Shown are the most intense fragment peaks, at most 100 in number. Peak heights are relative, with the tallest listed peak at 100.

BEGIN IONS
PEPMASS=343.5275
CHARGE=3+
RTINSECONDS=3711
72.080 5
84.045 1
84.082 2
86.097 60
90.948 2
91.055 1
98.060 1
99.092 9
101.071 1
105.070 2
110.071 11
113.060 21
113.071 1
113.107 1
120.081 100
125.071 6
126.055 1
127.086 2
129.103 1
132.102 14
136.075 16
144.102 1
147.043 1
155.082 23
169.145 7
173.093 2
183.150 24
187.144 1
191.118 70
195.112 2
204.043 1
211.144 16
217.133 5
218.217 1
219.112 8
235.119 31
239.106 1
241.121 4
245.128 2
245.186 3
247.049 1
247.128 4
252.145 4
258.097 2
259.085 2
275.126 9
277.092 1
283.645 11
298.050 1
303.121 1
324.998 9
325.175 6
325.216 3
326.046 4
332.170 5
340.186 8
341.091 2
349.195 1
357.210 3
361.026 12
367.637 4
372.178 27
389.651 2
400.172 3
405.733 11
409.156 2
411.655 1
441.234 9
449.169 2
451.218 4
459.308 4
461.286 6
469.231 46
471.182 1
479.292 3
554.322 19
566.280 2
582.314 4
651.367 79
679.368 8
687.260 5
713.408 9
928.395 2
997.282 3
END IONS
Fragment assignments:
y1 +I: 132.102
y2 +L: 245.186
y4 +HP: 479.292
y6 +PH: 713.408
y6++: 357.210
y7++ +P: 405.733
b2 +AF: 219.112
y4-H2O: 461.286
a2: 191.118
internal PPH: 332.170
internal PHH: 372.178
internal PPHH: 469.231
internal PPHHP: 566.280
internal PHHPL: 582.314
internal PPHHPL: 679.368
imm. L/I: 86.097
imm. H: 110.071
imm. F: 120.081
Sequence: AFPPHHPLI [probable]
Calculated mass: 1027.5603 Da | Bond coverage: 5 of 8 | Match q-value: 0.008 | Protein: RNA-splicing ligase RtcB homolog (RTCB, Q9Y3I0) | Position in protein: 380-388 | Residues the ladder does not order: A1-F2, P4-H5, H6-P7

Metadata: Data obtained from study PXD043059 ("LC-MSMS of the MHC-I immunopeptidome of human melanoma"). In terms of species, the sample is from Homo sapiens. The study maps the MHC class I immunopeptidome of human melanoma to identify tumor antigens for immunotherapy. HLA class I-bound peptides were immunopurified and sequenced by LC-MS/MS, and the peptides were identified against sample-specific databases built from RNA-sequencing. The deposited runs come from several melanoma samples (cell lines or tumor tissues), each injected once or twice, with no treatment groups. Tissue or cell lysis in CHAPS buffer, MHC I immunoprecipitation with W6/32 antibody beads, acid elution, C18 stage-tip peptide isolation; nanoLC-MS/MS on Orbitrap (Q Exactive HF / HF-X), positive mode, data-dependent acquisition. Recorded for this sample: extract: MHC class I immunoprecipitated peptides. The peptides went into the measurement without being digested by a protease.